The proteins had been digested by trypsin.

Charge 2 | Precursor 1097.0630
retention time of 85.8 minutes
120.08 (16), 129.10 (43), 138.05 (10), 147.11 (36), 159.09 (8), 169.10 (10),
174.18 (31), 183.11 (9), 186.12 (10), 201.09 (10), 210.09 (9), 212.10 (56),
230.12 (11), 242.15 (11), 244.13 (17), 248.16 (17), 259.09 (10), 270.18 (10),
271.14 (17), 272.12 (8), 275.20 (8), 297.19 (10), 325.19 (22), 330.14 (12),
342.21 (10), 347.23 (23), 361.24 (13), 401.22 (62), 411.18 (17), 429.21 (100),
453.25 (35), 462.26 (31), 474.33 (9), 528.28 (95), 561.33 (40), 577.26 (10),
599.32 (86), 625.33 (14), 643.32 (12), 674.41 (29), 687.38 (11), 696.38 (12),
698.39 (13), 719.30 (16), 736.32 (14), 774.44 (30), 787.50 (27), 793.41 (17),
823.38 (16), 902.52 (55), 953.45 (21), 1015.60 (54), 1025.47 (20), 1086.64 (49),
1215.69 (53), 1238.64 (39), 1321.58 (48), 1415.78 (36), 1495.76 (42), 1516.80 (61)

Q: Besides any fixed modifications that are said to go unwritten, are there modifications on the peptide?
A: Yes, the peptide bears cyclisation to pyroglutamate on the N-terminus.

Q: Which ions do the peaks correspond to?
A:
- 147.11: y1 +K
- 248.16: y2 +T
- 361.24: y3 +I
- 474.33: y4 +L
- 774.44: y6 +WN
- 1238.64: y10
- 1495.76: y12 +EQ
- 330.14: b3 +[Gln->pyro-Glu]-QFA
- 429.21: b4 +V
- 528.28: b5 +V
- 599.32: b6 +A
- 698.39: b7 +V
- 129.10: y1-H2O
- 401.22: a4
- 270.18: int(AVV)
- 120.08: imm. F
- 159.09: imm. W

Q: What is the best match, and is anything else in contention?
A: [Gln->pyro-Glu]-QFAVVAVEQAETYWNLITK
Chance of being right: 0.99
Likely interfering peptide: YGSSAGNVGDEGGVAPNIQTAEEALDLIVDSIK, charge 3, m/z 1097.21; its peaks: y3 347.23, y4 462.26, y5 561.33, y6 674.41, b8 736.32, y7 787.50, y8 902.52, y9 1015.60, y10 1086.64, y11 1215.69, y14 1516.80